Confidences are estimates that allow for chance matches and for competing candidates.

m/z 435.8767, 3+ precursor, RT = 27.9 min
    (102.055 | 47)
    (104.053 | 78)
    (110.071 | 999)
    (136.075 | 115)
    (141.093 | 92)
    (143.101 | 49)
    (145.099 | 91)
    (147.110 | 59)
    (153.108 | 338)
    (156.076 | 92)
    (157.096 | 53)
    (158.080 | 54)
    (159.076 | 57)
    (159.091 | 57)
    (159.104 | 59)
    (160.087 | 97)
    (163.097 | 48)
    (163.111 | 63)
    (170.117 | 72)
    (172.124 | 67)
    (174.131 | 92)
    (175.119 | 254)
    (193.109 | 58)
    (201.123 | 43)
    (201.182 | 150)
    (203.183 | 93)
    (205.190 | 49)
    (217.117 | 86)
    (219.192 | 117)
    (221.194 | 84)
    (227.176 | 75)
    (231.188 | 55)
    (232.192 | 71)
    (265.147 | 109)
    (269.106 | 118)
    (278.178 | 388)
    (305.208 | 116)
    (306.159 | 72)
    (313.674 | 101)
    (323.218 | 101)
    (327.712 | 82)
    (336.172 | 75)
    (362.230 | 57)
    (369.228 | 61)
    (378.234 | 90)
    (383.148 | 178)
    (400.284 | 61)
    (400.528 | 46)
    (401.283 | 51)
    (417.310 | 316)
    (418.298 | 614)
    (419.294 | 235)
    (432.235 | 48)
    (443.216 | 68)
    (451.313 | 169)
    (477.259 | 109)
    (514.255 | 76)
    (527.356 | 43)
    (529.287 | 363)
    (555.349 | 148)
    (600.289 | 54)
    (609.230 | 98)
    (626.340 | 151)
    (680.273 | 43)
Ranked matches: {"HMGGPEAPPAWR": 0.99}
Modifications: none
Molecular formula: C58H84N18O15S
Error: -0.1 ppm
Explained intensity: 31%
From protein: Aminopeptidase NAALADL1 (C7M84_003070, A0A423TP75)
Protein positions: 287-298
Protein's organism: Penaeus vannamei
Measured neutral mass: 1304.608 Da
Explained peaks:
m/z 175.119: y(1)
m/z 432.235: y(3)
m/z 529.287: y(4)
m/z 265.147: y(4)^2+
m/z 626.340: y(5)
m/z 313.674: y(5)^2+
m/z 269.106: b(2)
m/z 383.148: b(4)
m/z 102.055: E immonium
m/z 104.053: M immonium
m/z 110.071: H immonium
m/z 159.091: W immonium

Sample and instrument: Organism(s): Penaeus vannamei. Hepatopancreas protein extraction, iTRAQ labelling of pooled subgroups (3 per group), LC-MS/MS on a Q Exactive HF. Experimental condition: material: hepatopancreas; treatment: white spot syndrome virus infection; time: 12 h post infection. Peptides were generated by digestion with trypsin. MS/MS acquired on Q Exactive HF.